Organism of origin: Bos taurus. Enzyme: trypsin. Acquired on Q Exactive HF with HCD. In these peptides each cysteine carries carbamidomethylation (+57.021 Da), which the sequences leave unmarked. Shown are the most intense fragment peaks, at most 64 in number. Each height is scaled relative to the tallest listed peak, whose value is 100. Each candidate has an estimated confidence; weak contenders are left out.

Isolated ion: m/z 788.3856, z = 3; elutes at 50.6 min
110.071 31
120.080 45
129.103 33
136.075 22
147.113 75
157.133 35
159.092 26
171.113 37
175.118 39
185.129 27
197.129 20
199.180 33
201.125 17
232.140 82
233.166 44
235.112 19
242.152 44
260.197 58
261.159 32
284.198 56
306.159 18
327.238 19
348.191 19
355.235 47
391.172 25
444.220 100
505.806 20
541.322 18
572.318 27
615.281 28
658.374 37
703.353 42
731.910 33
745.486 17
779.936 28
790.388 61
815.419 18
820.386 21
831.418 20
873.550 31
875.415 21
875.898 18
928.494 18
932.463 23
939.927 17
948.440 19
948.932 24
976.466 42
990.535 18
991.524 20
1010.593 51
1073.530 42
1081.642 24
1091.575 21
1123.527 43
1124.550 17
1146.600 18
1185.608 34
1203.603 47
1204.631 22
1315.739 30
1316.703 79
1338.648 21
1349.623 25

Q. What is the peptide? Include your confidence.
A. {"LGLALEQNADSQFWSMKPDGR": 0.99}

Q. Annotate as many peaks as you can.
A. 120.080 = imm F; 159.092 = imm W; 171.113 = b2; 175.118 = y1; 232.140 = y2; 242.152 = internal-GLA; 284.198 = b3; 327.238 = a4; 355.235 = b4; 444.220 = y4; 572.318 = y5; 703.353 = y6; 790.388 = y7; 976.466 = y8; 1123.527 = y9; 1338.648 = y11